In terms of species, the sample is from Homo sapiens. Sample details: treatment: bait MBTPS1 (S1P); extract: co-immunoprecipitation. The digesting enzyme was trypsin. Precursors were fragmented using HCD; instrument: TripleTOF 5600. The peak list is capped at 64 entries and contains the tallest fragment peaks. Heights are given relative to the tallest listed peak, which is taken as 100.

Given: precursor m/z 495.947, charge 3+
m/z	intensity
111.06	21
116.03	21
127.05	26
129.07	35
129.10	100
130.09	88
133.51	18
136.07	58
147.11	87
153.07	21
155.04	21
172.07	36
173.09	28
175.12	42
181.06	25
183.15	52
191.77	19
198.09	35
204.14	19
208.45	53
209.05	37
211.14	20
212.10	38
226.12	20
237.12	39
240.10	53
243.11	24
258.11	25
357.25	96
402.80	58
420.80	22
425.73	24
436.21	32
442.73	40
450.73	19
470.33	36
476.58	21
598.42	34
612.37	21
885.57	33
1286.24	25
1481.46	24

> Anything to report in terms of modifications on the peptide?
Negative.

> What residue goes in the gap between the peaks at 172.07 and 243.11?
The residue matching the gap of 71.04 is alanine (A), residue mass 71.04.

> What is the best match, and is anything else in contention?
NGAEQTSTVKLPIK (99%)

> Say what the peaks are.
129.10 (y1-H2O), 130.09 (y1-NH3), 147.11 (y1), 155.04 (b2-NH3), 172.07 (b2), 240.10 (internal-GAE-H2O), 243.11 (b3), 258.11 (internal-GAE), 357.25 (y3), 470.33 (y4), 598.42 (y5), 885.57 (y8)